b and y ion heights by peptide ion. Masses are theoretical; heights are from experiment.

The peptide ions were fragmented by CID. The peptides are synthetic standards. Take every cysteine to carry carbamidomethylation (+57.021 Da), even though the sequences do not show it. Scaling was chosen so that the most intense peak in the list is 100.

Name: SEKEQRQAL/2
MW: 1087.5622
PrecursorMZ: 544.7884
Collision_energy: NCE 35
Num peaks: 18
203.14 2 y2
217.08 9 b2
331.20 2 y3
345.18 5 b3
379.69 5 b6++
436.75 100 y7++
443.72 16 b7++
474.22 17 b4
479.24 32 b8++
487.30 15 y4
501.27 6 y8++
602.28 3 b5
615.36 36 y5
744.40 51 y6
758.38 8 b6
872.49 11 y7
886.44 2 b7
957.47 1 b8

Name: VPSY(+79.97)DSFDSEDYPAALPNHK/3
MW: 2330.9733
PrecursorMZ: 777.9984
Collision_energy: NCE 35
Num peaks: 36
248.14 2 y4++
284.17 4 y2
340.20 2 y6++
375.72 4 y7++
398.21 2 y3
424.24 49 y8++
495.27 28 y4
505.77 22 y9++
527.19 7 b4
563.29 8 y10++
608.35 11 y5
627.81 8 y11++
642.22 9 b5
671.33 22 y12++
679.39 30 y6
729.25 29 b6
750.43 44 y7
802.37 6 y14++
845.89 7 y15++
847.48 100 y8
876.32 8 b7
903.40 3 y16++
991.34 20 b8
1010.54 14 y9
1068.43 15 y18++
1078.38 6 b9
1093.44 16 b19++
1116.96 6 y19++
1125.57 5 y10
1207.42 8 b10
1254.61 3 y11
1322.45 41 b11
1341.64 1 y12
1456.67 3 y13
1485.51 25 b12
1724.64 1 b15

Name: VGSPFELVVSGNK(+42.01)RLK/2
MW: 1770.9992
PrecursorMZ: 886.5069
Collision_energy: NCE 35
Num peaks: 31
416.30 4 y3
472.29 3 y8++
488.25 4 b5
578.36 2 y10++
586.40 16 y4
617.29 7 b6
642.89 6 y11++
700.45 12 y5
716.42 11 y12++
730.38 16 b7
756.91 13 b14++
757.47 49 y6
764.95 81 y13++
808.46 29 y14++
813.45 12 b15++
829.45 28 b8
836.97 20 y15++
844.50 97 y7
928.51 10 b9
943.57 100 y8
1015.55 4 b10
1042.64 61 y9
1072.57 1 b11
1155.72 39 y10
1186.61 2 b12
1284.76 13 y11
1356.72 2 b13
1431.83 4 y12
1512.82 4 b14
1528.88 3 y13
1625.90 7 b15

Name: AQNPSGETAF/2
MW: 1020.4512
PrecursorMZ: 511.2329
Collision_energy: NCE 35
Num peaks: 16
166.09 52 y1
200.10 17 b2
237.12 17 y2
314.15 39 b3
338.17 51 y3
411.20 6 b4
467.21 23 y4
498.23 42 b5
524.24 31 y5
555.25 14 b6
611.27 8 y6
684.29 81 b7
708.32 81 y7
785.34 23 b8
822.36 6 y8
856.38 100 b9

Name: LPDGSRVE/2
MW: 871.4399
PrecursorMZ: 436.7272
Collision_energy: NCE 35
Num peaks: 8
211.14 4 b2
326.17 7 b3
331.66 2 y6++
363.20 1 b7++
380.19 100 y7++
547.28 9 y5
662.31 19 y6
759.36 4 y7

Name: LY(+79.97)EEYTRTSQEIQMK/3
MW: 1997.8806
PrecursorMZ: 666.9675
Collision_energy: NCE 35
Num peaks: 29
260.15 2 y4++
278.15 4 y2
357.12 26 b2
406.21 4 y3
432.22 2 y7++
486.16 11 b3
518.21 6 b7++
519.30 9 y4
560.79 12 y9++
568.74 8 b8++
611.32 19 y10++
612.25 12 b9++
615.21 11 b4
648.34 25 y5
676.28 2 b10++
692.85 34 y11++
740.80 7 b11++
757.37 30 y12++
776.40 6 y6
778.27 5 b5
797.35 3 b12++
821.89 100 y13++
861.37 3 b13++
863.43 4 y7
879.32 2 b6
926.89 2 b14++
943.41 21 y14++
964.48 5 y8
1035.42 2 b7